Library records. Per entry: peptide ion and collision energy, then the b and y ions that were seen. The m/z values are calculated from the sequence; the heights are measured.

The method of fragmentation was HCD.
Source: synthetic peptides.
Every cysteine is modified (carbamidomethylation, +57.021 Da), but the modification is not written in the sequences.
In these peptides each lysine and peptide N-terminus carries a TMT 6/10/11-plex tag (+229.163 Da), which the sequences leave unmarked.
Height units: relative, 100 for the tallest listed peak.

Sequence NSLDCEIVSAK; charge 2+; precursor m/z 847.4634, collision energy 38
344.213 / 54 "b1",
376.276 / 67 "y1",
431.245 / 55 "b2",
447.313 / 44 "y2",
534.345 / 96 "y3",
544.329 / 28 "b3",
633.413 / 58 "y4",
659.356 / 100 "b4",
746.497 / 29 "y5",
819.387 / 17 "b5",
875.540 / 11 "y6",
948.429 / 75 "b6",
1035.571 / 36 "y7",
1061.513 / 47 "b7",
1150.598 / 19 "y8",
1160.582 / 29 "b8",
1247.614 / 11 "b9",
1263.682 / 6 "y9",
1318.651 / 4 "b10",
1350.714 / 10 "y10"

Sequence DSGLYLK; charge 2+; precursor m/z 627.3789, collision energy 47
345.197 / 68 "b1",
376.276 / 56 "y1",
432.229 / 34 "b2",
489.251 / 100 "b3",
489.360 / 22 "y2",
602.335 / 70 "b4",
652.423 / 10 "y3",
765.398 / 20 "b5",
765.507 / 2 "y4",
822.529 / 2 "y5",
878.482 / 2 "b6",
909.561 / 3 "y6"

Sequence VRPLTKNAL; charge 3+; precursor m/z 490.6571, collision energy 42
132.102 / 100 "y1",
203.139 / 50 "y2",
243.174 / 25 "b2++",
291.700 / 50 "b3++",
348.242 / 25 "b4++",
398.766 / 33 "b5++",
485.340 / 75 "b2",
493.316 / 8 "y7++",
582.393 / 17 "b3",
634.416 / 75 "b7++",
674.440 / 58 "y4",
695.477 / 25 "b4",
775.488 / 75 "y5",
796.524 / 42 "b5",
888.572 / 17 "y6",
985.624 / 33 "y7"

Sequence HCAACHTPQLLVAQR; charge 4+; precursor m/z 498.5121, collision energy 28
175.119 / 7 "y1",
237.145 / 7 "y4++",
264.134 / 7 "b2++",
299.652 / 7 "b3++",
303.178 / 7 "y2",
356.495 / 7 "b7+++",
367.229 / 7 "b1",
374.215 / 60 "y3",
431.532 / 67 "b9+++",
462.785 / 20 "y8++",
469.227 / 13 "b10+++",
473.283 / 100 "y4",
483.715 / 13 "b6++",
534.239 / 27 "b7++",
586.367 / 33 "y5",
646.795 / 60 "b9++",
699.451 / 13 "y6",
703.337 / 40 "b10++",
759.879 / 7 "b11++"